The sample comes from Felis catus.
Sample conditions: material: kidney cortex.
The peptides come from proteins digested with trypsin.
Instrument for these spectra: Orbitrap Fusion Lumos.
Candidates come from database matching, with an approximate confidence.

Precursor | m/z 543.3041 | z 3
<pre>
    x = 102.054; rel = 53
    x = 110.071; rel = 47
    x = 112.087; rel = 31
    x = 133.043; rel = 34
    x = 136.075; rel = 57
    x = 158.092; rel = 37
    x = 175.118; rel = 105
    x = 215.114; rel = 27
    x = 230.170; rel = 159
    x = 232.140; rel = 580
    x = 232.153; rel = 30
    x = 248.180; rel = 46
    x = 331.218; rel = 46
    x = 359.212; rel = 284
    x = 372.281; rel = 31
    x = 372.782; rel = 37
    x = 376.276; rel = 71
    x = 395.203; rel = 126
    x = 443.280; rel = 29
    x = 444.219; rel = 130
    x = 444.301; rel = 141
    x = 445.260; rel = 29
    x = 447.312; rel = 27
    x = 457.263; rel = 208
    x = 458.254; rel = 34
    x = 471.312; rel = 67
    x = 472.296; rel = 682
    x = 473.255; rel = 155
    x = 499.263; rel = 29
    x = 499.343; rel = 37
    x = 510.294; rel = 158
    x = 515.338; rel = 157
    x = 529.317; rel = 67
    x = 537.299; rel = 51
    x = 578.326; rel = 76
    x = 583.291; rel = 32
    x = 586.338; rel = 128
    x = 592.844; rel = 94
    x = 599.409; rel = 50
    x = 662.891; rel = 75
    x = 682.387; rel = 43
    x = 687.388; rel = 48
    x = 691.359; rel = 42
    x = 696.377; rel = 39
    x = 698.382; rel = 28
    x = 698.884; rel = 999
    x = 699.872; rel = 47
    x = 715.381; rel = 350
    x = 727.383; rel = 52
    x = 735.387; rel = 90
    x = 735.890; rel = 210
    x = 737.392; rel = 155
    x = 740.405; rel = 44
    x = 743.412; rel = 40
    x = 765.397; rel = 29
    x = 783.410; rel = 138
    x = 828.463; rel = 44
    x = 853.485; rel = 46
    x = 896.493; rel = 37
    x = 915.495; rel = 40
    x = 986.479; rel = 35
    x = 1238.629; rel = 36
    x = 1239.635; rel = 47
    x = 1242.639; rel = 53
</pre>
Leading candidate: [TMT6plex]-GGELEISLRPDGR (prob. 0.99)
Chemical formula: C66[13C]4H119N20[15N]O23
Calculated monoisotopic mass: 1626.8892 Da
Mass error: +0.8 ppm
Matched intensity: 52%
Species: Felis catus
Precursor neutral mass: 1626.890 Da
Order not shown by the fragments: G1-E3, L8-R9, P10-D11
Fragment assignments: {"102.054": "immonium E", "112.087": "immonium R-NH3", "158.092": "y1-NH3", "175.118": "y1", "215.114": "y2-NH3", "230.170": "tag ion", "232.140": "y2", "444.219": "y4", "445.260": "a3", "457.263": "y8^2", "473.255": "b3", "537.299": "p-H2O^3", "578.326": "y10^2", "583.291": "y5-NH3", "586.338": "b4", "592.844": "b9^2", "687.388": "a5", "696.377": "y6-NH3", "698.884": "b11^2", "715.381": "b5", "783.410": "y7-NH3", "828.463": "b6", "896.493": "y8-NH3", "915.495": "b7"}